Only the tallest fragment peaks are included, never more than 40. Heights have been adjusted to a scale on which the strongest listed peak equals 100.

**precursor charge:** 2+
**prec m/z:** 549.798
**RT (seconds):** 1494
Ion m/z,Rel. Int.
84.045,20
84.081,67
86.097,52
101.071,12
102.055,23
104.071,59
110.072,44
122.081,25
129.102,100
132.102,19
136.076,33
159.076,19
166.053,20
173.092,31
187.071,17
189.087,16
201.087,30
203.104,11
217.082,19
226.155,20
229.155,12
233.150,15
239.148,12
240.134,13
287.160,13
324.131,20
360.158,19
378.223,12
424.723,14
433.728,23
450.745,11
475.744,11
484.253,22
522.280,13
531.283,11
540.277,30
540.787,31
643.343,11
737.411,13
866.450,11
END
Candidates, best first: {"RDHISKETL": "98%"}
Elemental formula: C46H79N15O16
Calculated mass: 1097.5829 Da
Explained intensity: 36%
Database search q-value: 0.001
From protein: Oxidoreductase NAD-binding domain-containing protein 1 (OXNAD1, Q96HP4)
Measured neutral mass: 1097.581 Da
Order taken from the database: R1-I4, S5-K6
Assigned peaks: immonium E-H2O = 84.045, immonium K-NH3 = 84.081, immonium L/I = 86.097, immonium E = 102.055, immonium H = 110.072, y1 = 132.102, y2 = 233.150, b7-H2O 2+ = 424.723, b7 2+ = 433.728, b8-NH3 2+ = 475.744, b8 2+ = 484.253, b4 = 522.280, b6 = 737.411, b7 = 866.450

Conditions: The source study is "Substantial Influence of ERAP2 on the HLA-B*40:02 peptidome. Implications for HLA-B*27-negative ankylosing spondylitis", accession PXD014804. The sample was prepared from Homo sapiens. Take into account that no protease digestion was applied to these peptides. Instrument and fragmentation method: Q Exactive, HCD.